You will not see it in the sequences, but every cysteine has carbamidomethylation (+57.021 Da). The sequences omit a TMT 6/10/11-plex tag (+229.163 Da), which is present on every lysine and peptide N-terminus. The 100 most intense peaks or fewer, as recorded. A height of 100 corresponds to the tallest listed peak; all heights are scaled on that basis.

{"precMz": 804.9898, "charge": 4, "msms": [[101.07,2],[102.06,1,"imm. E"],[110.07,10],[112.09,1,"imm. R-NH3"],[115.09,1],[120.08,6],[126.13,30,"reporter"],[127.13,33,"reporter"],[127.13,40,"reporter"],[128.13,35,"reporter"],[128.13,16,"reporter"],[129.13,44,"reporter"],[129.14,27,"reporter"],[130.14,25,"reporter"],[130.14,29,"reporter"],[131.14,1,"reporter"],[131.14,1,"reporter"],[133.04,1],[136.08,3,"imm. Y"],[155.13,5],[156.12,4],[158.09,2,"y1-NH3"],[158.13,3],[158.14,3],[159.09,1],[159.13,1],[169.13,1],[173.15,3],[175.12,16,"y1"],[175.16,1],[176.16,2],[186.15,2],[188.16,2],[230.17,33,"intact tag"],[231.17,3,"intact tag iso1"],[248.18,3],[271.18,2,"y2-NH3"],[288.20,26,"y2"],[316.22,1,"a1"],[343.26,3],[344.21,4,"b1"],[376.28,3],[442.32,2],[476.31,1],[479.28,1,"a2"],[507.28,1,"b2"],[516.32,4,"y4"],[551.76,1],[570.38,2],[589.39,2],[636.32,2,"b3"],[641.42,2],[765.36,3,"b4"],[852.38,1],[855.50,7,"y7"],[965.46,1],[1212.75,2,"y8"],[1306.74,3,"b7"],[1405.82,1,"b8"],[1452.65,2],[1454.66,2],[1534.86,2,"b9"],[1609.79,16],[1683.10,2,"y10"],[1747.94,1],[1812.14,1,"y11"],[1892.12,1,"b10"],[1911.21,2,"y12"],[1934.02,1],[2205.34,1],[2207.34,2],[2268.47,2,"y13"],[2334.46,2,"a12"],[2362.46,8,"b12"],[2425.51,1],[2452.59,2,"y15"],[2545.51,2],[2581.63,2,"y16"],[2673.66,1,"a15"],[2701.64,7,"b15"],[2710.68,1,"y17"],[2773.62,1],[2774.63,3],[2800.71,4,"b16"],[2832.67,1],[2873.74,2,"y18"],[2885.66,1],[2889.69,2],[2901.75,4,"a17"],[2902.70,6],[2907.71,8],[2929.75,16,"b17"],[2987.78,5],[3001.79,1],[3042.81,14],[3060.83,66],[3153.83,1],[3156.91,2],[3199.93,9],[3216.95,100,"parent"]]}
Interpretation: NYEEIAKVEKLKPLEVELR
P(correct): 99%
Modified residues: only the fixed ones; Chemical formula: C136[13C]16H254N30[15N]4O40; Protein's organism: Homo sapiens

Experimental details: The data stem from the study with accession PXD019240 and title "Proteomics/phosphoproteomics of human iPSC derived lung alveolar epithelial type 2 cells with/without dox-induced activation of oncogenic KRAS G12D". The sample analysed here came from Homo sapiens. Proteolytic enzyme: trypsin. Mass spectrometer: Q Exactive HF-X. Processing: isotope clusters collapsed and converted to charge 1; other peaks left as measured.